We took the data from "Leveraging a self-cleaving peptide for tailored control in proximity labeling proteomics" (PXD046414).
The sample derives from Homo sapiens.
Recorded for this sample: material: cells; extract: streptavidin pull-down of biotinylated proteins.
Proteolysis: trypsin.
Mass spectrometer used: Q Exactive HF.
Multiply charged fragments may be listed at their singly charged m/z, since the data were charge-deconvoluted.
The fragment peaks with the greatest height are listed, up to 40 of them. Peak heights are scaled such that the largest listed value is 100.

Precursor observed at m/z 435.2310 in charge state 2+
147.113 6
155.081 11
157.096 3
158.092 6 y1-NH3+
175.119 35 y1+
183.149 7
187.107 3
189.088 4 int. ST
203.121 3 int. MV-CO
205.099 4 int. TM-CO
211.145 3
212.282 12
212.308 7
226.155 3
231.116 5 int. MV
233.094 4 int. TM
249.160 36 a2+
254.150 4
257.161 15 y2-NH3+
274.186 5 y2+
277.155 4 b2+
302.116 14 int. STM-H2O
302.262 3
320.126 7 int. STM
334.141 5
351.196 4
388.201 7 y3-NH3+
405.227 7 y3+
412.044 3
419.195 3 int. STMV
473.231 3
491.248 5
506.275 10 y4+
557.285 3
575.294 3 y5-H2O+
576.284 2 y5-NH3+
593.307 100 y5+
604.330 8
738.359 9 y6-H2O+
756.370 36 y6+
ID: LYSTMVR (near certain, 99%)
Mods: none
Chemical formula: C38H64N10O11S
Matched intensity: 78%
Protein's organism: Homo sapiens
Observed mass: 868.447 Da
Order taken from the database: none